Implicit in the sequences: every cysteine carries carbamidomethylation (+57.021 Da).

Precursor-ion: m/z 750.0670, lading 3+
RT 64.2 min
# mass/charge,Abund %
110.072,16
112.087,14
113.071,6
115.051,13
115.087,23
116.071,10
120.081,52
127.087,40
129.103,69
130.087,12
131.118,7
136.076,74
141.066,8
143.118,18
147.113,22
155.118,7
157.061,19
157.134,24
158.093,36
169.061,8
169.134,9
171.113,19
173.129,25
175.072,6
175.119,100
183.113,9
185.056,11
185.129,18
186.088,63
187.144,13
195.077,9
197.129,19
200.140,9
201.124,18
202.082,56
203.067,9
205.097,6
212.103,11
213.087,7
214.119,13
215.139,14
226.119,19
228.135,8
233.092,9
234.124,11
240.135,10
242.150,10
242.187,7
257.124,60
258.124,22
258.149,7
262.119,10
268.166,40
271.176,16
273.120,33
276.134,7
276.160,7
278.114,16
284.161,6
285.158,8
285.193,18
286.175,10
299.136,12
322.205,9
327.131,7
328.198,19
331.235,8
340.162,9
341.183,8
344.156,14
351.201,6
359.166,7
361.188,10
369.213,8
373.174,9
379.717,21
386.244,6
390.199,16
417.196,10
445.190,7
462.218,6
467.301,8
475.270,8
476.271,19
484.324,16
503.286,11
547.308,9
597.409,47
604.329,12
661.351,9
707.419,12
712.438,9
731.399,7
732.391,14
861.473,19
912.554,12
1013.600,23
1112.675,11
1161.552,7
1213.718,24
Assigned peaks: [(147.113, "y(1) +K"), (276.160, "y(2) +E"), (390.199, "y(3) +N"), (503.286, "y(4) +L"), (604.329, "y(5) +T"), (861.473, "y(8) +GSL"), (202.082, "b(2) +SN"), (273.120, "b(3) +A"), (344.156, "b(4) +A"), (1161.552, "b(11)"), (129.103, "y(1)-H2O"), (130.087, "y(1)-NH3"), (258.149, "y(2)-H2O"), (373.174, "y(3)-NH3"), (185.056, "b(2)-NH3"), (327.131, "b(4)-NH3"), (120.081, "imm(F)")]
Peptide call: SNAAVNFVKDDLIGSLTLNEK [99%]
Mods: none
Calculated mass: 2247.1747 Da
Error: +2.0 ppm
Bond coverage: 10 of 20
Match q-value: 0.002
Observed mass: 2247.179 Da

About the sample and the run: Enzyme used for proteolysis: trypsin. The technique used to fragment the peptides was HCD.